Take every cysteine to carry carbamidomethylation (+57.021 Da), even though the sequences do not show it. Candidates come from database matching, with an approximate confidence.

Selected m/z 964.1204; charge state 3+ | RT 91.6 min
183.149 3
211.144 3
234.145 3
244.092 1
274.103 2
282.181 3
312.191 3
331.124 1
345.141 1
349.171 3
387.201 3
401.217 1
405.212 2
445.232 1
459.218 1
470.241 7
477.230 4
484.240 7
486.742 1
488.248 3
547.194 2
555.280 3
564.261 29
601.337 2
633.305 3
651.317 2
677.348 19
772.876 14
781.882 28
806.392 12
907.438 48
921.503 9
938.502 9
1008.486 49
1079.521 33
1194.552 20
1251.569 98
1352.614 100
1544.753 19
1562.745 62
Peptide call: ISVFATYSSGEGEPLTGDATTELSQDSK, good
Mods: none | Elemental formula: C123H192N30O50 | Calculated monoisotopic mass: 2889.3404 Da | Precursor error: -0.3 ppm | Explained intensity: 93% | Bond coverage: 13 of 27 | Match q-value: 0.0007 | Taxon: Homo sapiens
Peak annotations:
  234.15 y2
  349.17 y3
  477.23 y4
  564.26 y5
  677.35 y6
  806.39 y7
  907.44 y8
  1008.49 y9
  1079.52 y10
  1194.55 y11
  1251.57 y12
  1352.61 y13
  1562.75 y15
  781.88 y15^2
  459.22 y4-H2O
  1544.75 y15-H2O
  772.88 y15-H2O^2
  282.18 b3-H2O
  601.34 b6-H2O
  183.15 internal PL-CO
  211.14 internal PL
  244.09 internal QD
  274.10 internal SGE
  312.19 internal PLT
  331.12 internal SQD
  345.14 internal TGDA
  405.21 internal SVFA
  445.23 internal TTEL
  484.24 internal PLTGD
  555.28 internal PLTGDA

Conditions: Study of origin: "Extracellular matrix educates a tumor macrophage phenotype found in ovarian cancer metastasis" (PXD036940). The biological source of the sample is Homo sapiens. The sample: clinical group: ovarian cancer metastasis; extract: ECM enrichment, urea solubilization, trypsin digest. Proteins were subjected to digestion with trypsin. Instrument: Q Exactive.